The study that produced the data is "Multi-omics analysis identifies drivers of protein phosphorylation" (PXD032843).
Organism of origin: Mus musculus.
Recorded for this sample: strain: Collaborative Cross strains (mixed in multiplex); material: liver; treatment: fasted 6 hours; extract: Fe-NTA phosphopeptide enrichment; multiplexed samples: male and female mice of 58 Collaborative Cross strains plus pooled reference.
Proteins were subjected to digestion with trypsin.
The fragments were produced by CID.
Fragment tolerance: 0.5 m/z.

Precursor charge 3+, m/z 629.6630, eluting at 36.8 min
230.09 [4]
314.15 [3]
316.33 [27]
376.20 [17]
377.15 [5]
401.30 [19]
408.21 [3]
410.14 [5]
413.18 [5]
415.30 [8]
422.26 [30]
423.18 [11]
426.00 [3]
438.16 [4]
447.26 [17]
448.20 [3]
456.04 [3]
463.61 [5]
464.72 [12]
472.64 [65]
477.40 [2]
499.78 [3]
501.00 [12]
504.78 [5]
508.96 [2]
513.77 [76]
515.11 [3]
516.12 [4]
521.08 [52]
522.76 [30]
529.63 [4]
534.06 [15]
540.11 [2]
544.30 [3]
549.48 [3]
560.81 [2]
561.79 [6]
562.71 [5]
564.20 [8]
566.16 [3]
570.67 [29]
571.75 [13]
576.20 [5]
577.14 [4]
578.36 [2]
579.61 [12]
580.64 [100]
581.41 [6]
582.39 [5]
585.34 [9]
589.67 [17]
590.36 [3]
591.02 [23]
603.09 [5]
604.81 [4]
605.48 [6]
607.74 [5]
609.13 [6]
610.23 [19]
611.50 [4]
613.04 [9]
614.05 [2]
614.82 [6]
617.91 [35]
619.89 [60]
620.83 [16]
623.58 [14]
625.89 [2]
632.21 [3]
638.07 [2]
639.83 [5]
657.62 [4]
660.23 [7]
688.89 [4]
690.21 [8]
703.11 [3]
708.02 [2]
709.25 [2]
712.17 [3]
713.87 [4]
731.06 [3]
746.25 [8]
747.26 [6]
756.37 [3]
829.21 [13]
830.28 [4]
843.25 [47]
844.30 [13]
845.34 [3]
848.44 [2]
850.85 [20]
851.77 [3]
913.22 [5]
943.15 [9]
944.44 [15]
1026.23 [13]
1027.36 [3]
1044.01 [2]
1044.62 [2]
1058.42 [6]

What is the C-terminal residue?
Lysine, K.

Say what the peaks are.
316.33 y4(2+); 376.20 y1; 377.15 y1 13C; 410.14 a2; 415.30 b5(2+); 422.26 y6(2+); 438.16 b2; 447.26 y2; 448.20 y2 13C; 472.64 y7(2+) or b6(2+); 513.77 b7-H2O(2+); 521.08 b3-H3PO4; 522.76 b7(2+); 534.06 y3; 579.61 b9-H3PO4(2+); 591.02 a3; 619.89 b9-H2O(2+); 623.58 p-H2O(3+); 746.25 y5; 829.21 b5; 830.28 b5 13C; 843.25 y6; 844.30 y6 13C; 943.15 b6; 944.44 y7; 1058.42 y8

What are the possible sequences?
[+229.1629]-AHT[+79.9663]PLNTPDPSAK[+229.1629] (prob. 0.99)

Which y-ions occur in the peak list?
y1, y2, y3, y4, y5, y6, y7 and y8.

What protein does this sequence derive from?
Histone-lysine N-methyltransferase SETD2 (Setd2, E9Q5F9), residues 1825 to 1837.